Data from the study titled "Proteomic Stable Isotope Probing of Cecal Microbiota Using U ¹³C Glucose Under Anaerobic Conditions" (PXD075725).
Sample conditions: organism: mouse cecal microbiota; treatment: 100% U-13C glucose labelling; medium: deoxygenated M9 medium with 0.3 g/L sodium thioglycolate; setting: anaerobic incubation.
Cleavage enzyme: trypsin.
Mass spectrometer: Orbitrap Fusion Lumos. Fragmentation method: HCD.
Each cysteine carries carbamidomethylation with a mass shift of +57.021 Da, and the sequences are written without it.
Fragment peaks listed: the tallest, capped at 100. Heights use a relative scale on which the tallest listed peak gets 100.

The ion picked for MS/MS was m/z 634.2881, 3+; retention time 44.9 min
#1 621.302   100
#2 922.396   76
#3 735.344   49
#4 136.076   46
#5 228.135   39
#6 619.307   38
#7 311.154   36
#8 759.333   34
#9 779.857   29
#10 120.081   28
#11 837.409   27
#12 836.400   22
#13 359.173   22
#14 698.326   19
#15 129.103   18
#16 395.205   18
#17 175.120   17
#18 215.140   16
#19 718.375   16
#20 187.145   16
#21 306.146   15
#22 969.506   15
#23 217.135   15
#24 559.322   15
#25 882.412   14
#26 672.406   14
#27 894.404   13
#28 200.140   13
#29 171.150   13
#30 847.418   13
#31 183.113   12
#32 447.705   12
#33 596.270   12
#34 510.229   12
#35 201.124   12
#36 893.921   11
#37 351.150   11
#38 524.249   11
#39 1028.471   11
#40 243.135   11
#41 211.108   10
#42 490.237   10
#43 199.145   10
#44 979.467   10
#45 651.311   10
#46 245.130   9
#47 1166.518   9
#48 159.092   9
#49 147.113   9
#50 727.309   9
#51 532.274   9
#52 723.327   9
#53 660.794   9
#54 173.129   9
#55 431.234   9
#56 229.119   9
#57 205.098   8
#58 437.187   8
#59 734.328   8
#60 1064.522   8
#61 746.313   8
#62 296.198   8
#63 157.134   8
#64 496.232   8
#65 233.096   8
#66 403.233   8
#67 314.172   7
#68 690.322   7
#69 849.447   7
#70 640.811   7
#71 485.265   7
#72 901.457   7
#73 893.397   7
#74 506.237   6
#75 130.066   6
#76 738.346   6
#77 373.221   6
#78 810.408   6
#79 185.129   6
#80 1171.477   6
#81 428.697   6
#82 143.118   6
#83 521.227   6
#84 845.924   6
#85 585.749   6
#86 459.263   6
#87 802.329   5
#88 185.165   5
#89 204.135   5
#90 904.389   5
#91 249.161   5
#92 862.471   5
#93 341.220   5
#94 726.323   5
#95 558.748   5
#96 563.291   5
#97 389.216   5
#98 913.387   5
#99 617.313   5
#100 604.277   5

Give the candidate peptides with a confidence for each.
{"SLEHEYYPFNPEGYR": "99%"}

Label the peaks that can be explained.
120.081 Imm-F, 136.076 Imm-Y, 173.129 a2, 175.120 y1, 183.113 b2-H2O, 201.124 b2, 215.140 int LE-CO, 217.135 int PF-CO, 243.135 int LE, 245.130 int PF, 311.154 y5++, 359.173 y6-H2O++, 395.205 y3, 490.237 y8++, 506.237 y4-H2O, 510.229 b8++, 524.249 y4, 596.270 b5, 604.277 y5-NH3, 621.302 y5, 735.344 y6, 759.333 b6, 882.412 y7, 894.404 a7, 904.389 b7-H2O, 922.396 b7, 979.467 y8, 1166.518 b9
Likely interfering peptide: LNIYDADEKSVFDANGK (3+), giving 147.113 y1, 204.135 y2, 228.135 b2, 341.220 b3, 389.216 y4, 619.307 b5, 651.311 y6, 837.409 y8